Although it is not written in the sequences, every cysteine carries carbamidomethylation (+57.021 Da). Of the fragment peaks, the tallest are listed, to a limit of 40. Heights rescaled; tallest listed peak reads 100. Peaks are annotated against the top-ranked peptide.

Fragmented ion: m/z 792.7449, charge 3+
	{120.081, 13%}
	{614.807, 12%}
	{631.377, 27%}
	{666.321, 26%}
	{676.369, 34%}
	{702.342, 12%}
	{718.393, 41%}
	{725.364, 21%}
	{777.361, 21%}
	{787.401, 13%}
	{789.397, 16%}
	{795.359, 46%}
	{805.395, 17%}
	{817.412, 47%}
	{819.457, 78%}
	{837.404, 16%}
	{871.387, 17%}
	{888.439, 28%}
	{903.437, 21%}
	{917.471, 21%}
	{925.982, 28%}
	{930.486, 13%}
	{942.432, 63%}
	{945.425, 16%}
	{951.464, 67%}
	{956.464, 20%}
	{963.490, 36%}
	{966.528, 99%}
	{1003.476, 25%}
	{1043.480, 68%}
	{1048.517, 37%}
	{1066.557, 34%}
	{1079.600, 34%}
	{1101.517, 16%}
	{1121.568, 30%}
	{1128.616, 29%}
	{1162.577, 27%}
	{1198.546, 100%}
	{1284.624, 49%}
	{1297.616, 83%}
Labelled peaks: 631.377 (y7); 819.457 (y9); 966.528 (y10); 1079.600 (y11); 1198.546 (b10); 1297.616 (b11); 120.081 (immonium F)
ID: FFDAPEKEYAVIFTSGATAALK, possible
Probable co-eluting peptide: EFIKDILNEDLTFEQAYER (3+), giving 666.321 (y5); 795.359 (y6); 942.432 (y7); 1043.480 (y8)

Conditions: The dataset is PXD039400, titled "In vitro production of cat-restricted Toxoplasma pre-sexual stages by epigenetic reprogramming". The study covers Homo sapiens and Toxoplasma gondii RH. Sample details: strain: RH AP2XII-1 mAID / AP2XI-2 mAID; material: infected human foreskin fibroblast cells; genotype: AP2XII-1 and AP2XI-2 conditional double knockdown (auxin-inducible degron); treatment: indole-3-acetic acid (AP2 depletion); time: 48 h; medium: DMEM with 10% fetal bovine serum. Protein cleavage by trypsin. Which instrument? Q Exactive HF.